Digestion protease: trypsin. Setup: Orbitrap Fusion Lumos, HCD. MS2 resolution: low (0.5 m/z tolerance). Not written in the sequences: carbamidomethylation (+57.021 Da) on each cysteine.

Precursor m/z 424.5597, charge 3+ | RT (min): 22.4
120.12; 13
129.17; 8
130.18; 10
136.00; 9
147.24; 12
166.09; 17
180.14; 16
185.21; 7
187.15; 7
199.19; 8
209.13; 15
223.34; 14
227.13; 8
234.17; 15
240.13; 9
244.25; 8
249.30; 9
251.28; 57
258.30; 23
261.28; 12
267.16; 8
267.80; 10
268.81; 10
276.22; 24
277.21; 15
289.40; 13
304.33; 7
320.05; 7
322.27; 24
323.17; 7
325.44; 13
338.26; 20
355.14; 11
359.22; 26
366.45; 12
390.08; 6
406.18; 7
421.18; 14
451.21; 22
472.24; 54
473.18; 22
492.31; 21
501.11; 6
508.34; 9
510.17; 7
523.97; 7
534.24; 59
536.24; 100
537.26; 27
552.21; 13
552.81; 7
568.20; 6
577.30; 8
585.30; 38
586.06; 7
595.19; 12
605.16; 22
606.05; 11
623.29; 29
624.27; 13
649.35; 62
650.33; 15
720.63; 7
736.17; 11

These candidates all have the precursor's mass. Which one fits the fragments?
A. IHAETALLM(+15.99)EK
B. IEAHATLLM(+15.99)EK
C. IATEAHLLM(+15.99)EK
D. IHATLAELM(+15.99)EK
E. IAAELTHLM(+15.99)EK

The answer is IHAETALLM(+15.99)EK, option A. b and y ion matches: 13 for A, 10 for B, 9 for C, 8 for D and 7 for E.

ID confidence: secure
Fragment ions:
ion	m/z
y(1)	147.24
y(2)	276.22
y(4)	536.24
y(5)	649.35
y(5)^2	325.44
b(2)	251.28
b(3)	322.27
b(4)	451.21
b(5)	552.21
b(6)	623.29
y(3)-NH3	406.18
b(5)-H2O	534.24
b(5)-H2O^2	267.80
y(4) isotope	537.26
b(6) isotope	624.27
y(5) isotope	650.33